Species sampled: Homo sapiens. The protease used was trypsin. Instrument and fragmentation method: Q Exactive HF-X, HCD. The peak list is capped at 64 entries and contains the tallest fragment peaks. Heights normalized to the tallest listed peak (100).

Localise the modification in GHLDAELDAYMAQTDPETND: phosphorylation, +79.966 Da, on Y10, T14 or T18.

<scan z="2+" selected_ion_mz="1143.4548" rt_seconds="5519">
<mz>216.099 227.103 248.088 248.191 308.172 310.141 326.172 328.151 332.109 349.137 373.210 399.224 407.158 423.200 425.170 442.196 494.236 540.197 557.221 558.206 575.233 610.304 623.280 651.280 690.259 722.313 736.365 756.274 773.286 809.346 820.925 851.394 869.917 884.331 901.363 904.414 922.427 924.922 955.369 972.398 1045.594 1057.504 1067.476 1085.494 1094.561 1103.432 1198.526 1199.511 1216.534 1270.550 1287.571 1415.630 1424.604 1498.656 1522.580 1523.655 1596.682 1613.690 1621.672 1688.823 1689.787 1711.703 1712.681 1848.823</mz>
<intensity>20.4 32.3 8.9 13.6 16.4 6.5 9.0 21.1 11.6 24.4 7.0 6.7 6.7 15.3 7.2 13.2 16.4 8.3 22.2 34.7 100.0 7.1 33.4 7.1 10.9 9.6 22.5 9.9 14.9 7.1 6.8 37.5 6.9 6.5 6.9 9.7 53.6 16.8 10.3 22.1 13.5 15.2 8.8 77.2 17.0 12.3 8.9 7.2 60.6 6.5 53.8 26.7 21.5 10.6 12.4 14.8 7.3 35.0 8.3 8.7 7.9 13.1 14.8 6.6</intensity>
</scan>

It sits on T14: GHLDAELDAYMAQT[+79.9663]DPETND. T14, not Y10, is consistent with b10 at 1085.494, b11 at 1216.534 and b12 at 1287.571. Looking at y3 at 349.137, y5 at 575.233 and y6 at 690.259, the match is with T14, not with T18.

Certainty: very high
Peak assignments:
| m/z | ion |
|---|---|
| 248.088 | y2 |
| 349.137 | y3 |
| 575.233 | y5 |
| 690.259 | y6 |
| 308.172 | b3 |
| 423.200 | b4 |
| 494.236 | b5 |
| 623.280 | b6 |
| 736.365 | b7 |
| 851.394 | b8 |
| 922.427 | b9 |
| 1085.494 | b10 |
| 1216.534 | b11 |
| 1287.571 | b12 |
| 1415.630 | b13 |
| 332.109 | y3-NH3 |
| 557.221 | y5-H2O |
| 558.206 | y5-NH3 |
| 901.363 | y8-H3PO4 |
| 972.398 | y9-H3PO4 |
| 1103.432 | y10-H3PO4 |
| 904.414 | b9-H2O |
| 1067.476 | b10-H2O |
| 1198.526 | b11-H2O |
| 1498.656 | b14-H3PO4 |
| 1613.690 | b15-H3PO4 |
| 1057.504 | a10 |
| 216.099 | int. TN |
| 227.103 | int. PE |
| 310.141 | int. PET-H2O |
| 328.151 | int. PET |
| 442.196 | int. PETN |